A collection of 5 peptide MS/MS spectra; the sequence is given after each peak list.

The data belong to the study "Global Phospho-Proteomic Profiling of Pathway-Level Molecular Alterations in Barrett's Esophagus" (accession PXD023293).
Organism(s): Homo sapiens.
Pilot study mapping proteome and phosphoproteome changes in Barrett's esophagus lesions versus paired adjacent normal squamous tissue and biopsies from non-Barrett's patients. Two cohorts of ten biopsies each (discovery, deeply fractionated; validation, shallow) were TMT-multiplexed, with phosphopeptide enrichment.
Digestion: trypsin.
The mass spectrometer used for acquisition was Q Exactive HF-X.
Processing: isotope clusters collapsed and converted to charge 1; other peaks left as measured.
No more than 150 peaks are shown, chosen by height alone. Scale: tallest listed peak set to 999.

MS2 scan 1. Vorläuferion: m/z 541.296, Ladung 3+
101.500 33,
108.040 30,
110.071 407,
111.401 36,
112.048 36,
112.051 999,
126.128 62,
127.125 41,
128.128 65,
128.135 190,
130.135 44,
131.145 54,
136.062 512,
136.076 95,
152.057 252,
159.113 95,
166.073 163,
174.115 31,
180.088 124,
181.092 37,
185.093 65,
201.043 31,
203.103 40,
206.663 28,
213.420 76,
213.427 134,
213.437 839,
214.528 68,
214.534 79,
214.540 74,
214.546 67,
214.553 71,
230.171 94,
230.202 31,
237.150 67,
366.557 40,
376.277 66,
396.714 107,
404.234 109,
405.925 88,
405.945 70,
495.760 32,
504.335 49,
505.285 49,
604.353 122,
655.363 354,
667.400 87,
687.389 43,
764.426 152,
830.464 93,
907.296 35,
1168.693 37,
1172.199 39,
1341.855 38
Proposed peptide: (tmt)-SSPPGHYYQK(tmt)
ID confidence: 0.99
Explained peaks: 376.28 is y1+; 504.34 is y2+; 667.40 is y3+; 830.46 is y4+; 404.23 is b2+; 655.36 is b5+; 396.71 is b6++; 110.07 is immonium H; 136.08 is immonium Y; 230.17 is tag ion; 126.13 is tag reporter; 127.13 is tag reporter; 128.13 is tag reporter; 128.14 is tag reporter; 130.14 is tag reporter; 131.15 is tag reporter

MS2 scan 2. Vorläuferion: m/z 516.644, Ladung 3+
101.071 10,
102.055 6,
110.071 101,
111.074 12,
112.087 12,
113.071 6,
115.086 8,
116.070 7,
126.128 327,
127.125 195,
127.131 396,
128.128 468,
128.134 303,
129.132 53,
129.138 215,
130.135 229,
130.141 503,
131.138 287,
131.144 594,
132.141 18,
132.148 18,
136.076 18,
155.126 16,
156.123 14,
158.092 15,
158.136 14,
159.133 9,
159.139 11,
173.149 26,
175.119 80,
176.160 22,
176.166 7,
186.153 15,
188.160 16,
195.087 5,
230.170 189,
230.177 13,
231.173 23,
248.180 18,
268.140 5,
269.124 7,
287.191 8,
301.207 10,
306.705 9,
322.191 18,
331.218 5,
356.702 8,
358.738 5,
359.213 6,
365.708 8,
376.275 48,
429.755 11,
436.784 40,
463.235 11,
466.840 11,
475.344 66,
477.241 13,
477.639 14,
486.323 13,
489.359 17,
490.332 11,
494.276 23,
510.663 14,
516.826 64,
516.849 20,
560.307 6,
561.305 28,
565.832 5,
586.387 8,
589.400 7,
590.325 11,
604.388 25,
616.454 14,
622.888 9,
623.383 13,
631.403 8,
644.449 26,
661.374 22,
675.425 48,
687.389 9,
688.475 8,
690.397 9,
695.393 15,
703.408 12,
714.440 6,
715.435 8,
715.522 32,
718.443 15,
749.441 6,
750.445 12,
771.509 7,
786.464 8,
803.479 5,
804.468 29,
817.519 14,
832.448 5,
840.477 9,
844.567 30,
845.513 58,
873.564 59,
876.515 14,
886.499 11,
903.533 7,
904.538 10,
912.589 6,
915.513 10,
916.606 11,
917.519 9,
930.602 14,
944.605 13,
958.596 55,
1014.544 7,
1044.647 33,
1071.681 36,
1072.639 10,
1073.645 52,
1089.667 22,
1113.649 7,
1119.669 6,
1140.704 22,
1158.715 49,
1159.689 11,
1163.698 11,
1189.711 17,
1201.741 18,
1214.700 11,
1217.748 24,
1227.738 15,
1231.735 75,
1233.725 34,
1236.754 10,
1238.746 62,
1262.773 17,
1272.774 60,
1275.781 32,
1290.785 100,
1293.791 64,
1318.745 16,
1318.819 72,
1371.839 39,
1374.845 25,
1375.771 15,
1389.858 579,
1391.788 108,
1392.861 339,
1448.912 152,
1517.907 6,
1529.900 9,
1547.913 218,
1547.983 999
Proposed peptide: (tmt)-EK(tmt)ELLSSQR
ID confidence: 0.90
Explained peaks: 175.12 is y1+; 477.24 is y4+; 590.33 is y5+; 703.41 is y6+; 832.45 is y7+; 1189.71 is y8+; 359.21 is b1+; 358.74 is b2++; 845.51 is b3+; 958.60 is b4+; 1071.68 is b5+; 1158.72 is b6+; 158.09 is y1-NH3+; 1140.70 is b6-H2O+; 1227.74 is b7-H2O+; 331.22 is a1+; 688.48 is a2+; 817.52 is a3+; 930.60 is a4+; 1547.91 is p+; 101.07 is immonium Q; 102.06 is immonium E; 112.09 is immonium R-NH3; 230.17 is tag ion; 126.13 is tag reporter; 127.13 is tag reporter; 127.13 is tag reporter; 128.13 is tag reporter; 128.13 is tag reporter; 129.13 is tag reporter; 129.14 is tag reporter; 130.14 is tag reporter; 130.14 is tag reporter; 131.14 is tag reporter; 131.14 is tag reporter; 132.14 is tag reporter isotope; 132.15 is tag reporter isotope; 231.17 is tag ion isotope

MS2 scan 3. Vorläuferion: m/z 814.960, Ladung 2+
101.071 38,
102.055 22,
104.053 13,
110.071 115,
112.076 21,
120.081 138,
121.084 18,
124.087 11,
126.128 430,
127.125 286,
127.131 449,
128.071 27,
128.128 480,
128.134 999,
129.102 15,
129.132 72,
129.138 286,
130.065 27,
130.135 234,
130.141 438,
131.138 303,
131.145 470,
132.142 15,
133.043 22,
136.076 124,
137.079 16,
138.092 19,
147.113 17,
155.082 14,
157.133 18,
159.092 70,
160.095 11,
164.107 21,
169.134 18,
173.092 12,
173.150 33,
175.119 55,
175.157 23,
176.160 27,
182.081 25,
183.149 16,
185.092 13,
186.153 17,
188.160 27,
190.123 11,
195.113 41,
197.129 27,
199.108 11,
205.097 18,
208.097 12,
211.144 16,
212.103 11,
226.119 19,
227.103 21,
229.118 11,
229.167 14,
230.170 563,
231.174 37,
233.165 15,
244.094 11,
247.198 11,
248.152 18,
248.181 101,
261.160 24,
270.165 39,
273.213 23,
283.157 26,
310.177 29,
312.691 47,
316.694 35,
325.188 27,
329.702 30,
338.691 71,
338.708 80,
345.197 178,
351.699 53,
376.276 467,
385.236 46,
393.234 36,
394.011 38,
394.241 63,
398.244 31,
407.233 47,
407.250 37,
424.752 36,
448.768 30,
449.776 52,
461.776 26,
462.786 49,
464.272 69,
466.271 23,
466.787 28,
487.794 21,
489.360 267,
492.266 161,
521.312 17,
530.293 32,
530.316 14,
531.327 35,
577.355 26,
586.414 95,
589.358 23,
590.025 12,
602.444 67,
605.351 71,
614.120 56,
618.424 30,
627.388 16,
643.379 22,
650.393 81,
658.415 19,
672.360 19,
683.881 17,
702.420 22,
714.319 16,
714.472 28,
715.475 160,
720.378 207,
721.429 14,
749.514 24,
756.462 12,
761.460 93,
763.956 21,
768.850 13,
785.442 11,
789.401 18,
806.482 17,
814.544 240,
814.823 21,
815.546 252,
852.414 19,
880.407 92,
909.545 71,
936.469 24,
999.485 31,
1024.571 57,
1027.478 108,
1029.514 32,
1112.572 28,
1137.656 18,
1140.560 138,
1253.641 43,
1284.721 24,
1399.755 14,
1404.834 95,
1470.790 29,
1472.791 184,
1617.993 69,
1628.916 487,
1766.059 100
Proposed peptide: (tmt)-DFIDC(cam)FLIK(tmt)
ID confidence: 0.99
Explained peaks: 376.28 is y1+; 489.36 is y2+; 602.44 is y3+; 749.51 is y4+; 909.55 is y5+; 1024.57 is y6+; 1137.66 is y7+; 1284.72 is y8+; 345.20 is b1+; 492.27 is b2+; 605.35 is b3+; 720.38 is b4+; 880.41 is b5+; 1027.48 is b6+; 1140.56 is b7+; 1253.64 is b8+; 464.27 is a2+; 577.36 is a3+; 852.41 is a5+; 999.49 is a6+; 1112.57 is a7+; 1628.92 is p+; 120.08 is immonium F; 133.04 is immonium C(cam); 230.17 is tag ion; 126.13 is tag reporter; 127.13 is tag reporter; 127.13 is tag reporter; 128.13 is tag reporter; 128.13 is tag reporter; 129.13 is tag reporter; 129.14 is tag reporter; 130.14 is tag reporter; 130.14 is tag reporter; 131.14 is tag reporter; 131.15 is tag reporter; 121.08 is immonium F isotope; 132.14 is tag reporter isotope; 231.17 is tag ion isotope

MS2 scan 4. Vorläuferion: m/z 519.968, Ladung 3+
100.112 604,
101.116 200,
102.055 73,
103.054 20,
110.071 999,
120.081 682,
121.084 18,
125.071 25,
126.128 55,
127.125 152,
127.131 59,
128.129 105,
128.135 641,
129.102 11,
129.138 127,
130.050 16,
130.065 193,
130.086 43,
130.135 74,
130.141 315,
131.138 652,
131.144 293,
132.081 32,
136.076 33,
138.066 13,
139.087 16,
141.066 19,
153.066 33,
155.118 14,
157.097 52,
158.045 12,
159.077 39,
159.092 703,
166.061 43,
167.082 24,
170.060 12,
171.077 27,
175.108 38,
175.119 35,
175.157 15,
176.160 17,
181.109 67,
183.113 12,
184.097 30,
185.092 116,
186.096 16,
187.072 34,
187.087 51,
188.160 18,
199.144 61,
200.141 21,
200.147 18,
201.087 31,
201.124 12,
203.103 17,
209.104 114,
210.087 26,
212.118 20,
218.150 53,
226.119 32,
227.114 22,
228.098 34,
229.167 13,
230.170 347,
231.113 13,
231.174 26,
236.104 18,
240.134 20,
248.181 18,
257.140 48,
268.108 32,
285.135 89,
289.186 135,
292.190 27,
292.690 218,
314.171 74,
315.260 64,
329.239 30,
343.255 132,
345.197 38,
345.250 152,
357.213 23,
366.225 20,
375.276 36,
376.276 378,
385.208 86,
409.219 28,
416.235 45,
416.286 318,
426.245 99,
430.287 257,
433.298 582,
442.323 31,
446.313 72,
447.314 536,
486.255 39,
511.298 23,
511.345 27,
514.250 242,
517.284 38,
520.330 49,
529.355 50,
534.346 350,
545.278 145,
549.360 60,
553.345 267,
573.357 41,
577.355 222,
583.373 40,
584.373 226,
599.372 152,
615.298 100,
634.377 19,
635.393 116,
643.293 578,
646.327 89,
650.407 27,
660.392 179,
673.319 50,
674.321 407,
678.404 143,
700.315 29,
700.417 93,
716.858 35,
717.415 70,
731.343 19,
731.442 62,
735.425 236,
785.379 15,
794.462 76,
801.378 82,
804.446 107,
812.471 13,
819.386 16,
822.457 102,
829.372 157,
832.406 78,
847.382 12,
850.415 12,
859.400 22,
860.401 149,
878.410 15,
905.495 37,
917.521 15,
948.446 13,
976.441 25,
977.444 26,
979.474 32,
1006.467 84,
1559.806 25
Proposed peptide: (tmt)-ISFTGSTTTGK(tmt)
ID confidence: 0.99
Explained peaks: 376.28 is y1+; 433.30 is y2+; 534.35 is y3+; 635.39 is y4+; 343.26 is b1+; 430.29 is b2+; 577.36 is b3+; 678.40 is b4+; 735.43 is b5+; 822.46 is b6+; 660.39 is b4-H2O+; 717.42 is b5-H2O+; 804.45 is b6-H2O+; 905.50 is b7-H2O+; 315.26 is a1+; 549.36 is a3+; 650.41 is a4+; 794.46 is a6+; 120.08 is immonium F; 230.17 is tag ion; 126.13 is tag reporter; 127.13 is tag reporter; 127.13 is tag reporter; 128.13 is tag reporter; 128.14 is tag reporter; 129.14 is tag reporter; 130.14 is tag reporter; 130.14 is tag reporter; 131.14 is tag reporter; 131.14 is tag reporter; 121.08 is immonium F isotope; 231.17 is tag ion isotope

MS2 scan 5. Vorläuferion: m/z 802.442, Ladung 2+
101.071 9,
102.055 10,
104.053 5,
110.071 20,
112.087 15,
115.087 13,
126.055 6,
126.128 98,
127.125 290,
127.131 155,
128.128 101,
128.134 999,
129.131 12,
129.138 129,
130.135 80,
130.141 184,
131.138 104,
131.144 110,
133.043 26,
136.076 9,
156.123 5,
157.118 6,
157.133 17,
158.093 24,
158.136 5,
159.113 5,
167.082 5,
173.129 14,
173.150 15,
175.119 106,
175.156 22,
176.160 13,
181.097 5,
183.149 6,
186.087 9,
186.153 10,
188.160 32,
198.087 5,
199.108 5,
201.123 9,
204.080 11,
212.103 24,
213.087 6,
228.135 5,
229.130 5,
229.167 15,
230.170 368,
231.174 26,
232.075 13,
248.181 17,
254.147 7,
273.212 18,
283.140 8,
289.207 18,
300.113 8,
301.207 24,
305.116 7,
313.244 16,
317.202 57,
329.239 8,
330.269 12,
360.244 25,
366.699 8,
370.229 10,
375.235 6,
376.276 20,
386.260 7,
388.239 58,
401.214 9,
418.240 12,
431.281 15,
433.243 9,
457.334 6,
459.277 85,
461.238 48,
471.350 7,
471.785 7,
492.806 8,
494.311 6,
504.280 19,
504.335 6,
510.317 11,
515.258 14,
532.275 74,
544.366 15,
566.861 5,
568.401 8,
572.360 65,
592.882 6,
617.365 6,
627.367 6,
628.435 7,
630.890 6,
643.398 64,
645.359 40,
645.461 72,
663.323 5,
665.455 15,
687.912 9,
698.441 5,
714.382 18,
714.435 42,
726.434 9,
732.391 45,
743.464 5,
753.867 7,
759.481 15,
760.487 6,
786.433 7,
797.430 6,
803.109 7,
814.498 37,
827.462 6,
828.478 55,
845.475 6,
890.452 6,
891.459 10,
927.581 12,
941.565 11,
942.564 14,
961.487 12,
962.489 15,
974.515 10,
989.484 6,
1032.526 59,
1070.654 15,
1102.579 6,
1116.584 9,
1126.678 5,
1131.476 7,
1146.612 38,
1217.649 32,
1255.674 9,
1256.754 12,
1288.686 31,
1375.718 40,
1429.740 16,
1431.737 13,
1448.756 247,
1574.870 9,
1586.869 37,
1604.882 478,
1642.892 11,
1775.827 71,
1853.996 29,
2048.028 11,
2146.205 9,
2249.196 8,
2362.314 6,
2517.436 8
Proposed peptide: (tmt)-SAALAANLMNSGVR
ID confidence: 0.99
Explained peaks: 175.12 is y1+; 418.24 is y4+; 663.32 is y6+; 890.45 is y8+; 961.49 is y9+; 1032.53 is y10+; 317.20 is b1+; 388.24 is b2+; 459.28 is b3+; 572.36 is b4+; 643.40 is b5+; 714.44 is b6+; 828.48 is b7+; 941.57 is b8+; 158.09 is y1-NH3+; 401.21 is y4-NH3+; 515.26 is y5-NH3+; 370.23 is b2-H2O+; 1255.67 is b11-H2O+; 289.21 is a1+; 360.24 is a2+; 431.28 is a3+; 544.37 is a4+; 104.05 is immonium M; 112.09 is immonium R-NH3; 230.17 is tag ion; 126.13 is tag reporter; 127.13 is tag reporter; 127.13 is tag reporter; 128.13 is tag reporter; 128.13 is tag reporter; 129.13 is tag reporter; 129.14 is tag reporter; 130.14 is tag reporter; 130.14 is tag reporter; 131.14 is tag reporter; 131.14 is tag reporter; 231.17 is tag ion isotope